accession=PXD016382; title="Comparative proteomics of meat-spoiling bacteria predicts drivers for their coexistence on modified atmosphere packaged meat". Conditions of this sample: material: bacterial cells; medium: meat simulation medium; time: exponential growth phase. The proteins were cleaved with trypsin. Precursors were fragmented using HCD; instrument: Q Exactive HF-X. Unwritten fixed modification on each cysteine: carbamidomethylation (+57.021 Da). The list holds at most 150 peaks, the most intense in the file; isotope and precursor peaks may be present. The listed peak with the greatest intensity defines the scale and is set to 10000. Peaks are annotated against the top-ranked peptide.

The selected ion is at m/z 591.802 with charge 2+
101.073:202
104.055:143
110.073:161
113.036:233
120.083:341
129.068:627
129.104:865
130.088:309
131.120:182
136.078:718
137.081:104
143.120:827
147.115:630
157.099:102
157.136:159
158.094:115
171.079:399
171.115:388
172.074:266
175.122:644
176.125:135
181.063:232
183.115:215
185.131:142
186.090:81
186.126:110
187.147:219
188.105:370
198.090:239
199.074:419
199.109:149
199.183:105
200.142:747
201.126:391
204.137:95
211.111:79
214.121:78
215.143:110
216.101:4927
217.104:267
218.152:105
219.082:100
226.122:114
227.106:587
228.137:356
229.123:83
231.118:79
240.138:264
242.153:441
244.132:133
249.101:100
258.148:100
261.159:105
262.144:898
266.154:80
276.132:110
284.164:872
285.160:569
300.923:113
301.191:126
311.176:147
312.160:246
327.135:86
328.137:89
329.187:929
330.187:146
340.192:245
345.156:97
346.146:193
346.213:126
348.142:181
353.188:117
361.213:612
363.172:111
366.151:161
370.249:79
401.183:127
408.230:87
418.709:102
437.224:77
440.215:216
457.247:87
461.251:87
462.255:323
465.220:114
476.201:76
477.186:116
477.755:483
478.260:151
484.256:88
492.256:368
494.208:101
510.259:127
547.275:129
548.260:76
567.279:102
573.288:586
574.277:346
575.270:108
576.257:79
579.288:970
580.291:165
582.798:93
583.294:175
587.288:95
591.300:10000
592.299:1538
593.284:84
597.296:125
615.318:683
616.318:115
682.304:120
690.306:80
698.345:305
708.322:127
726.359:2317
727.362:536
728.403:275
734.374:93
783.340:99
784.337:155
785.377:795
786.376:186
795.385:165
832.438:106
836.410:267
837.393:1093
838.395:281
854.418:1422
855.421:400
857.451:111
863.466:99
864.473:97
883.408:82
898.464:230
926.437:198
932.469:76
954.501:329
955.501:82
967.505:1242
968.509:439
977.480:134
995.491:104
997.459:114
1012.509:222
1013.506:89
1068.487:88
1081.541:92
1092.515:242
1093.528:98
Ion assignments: 147.115 y1+, 262.144 y2+, 361.213 y3+, 492.256 y4+, 579.288 y5+, 726.359 y6+, 854.418 y7+, 967.505 y8+, 484.256 y8++, 1081.541 y9+, 216.101 b2+, 329.187 b3+, 457.247 b4+, 129.104 y1-H2O+, 130.088 y1-NH3+, 244.132 y2-H2O+, 836.410 y7-H2O+, 837.393 y7-NH3+, 418.709 y7-H2O++, 198.090 b2-H2O+, 199.074 b2-NH3+, 311.176 b3-H2O+, 312.160 b3-NH3+, 440.215 b4-NH3+, 587.288 b5-NH3+, 188.105 a2+, 301.191 a3+, 582.798 precursor-H2O++, 583.294 precursor-NH3++, 200.142 NI-CO internal, 219.082 SM internal, 228.137 NI internal, 231.118 MV internal, 242.153 IQ internal, 346.146 MVD internal, 348.142 FSM-H2O internal, 363.172 QFS internal, 366.151 FSM internal, 465.220 FSMV internal, 101.073 immonium Q, 104.055 immonium M, 120.083 immonium F, 217.104 b2+ 13C, 330.187 b3+ 13C, 580.291 y5+ 13C, 727.362 y6+ 13C, 838.395 y7-NH3+ 13C, 855.421 y7+ 13C, 968.509 y8+ 13C
Top hit: TNIQFSMVDK [confident, 99%]
Matched intensity: 44% | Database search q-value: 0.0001 | Stretches of unproven order: none
Probable second peptide in the scan: GLNLSTSSFEK (2+), giving 171.115 b2+, 285.160 b3+, 510.259 y4+, 597.296 y5+, 698.345 y6+, 785.377 y7+, 898.464 y8+, 1012.509 y9+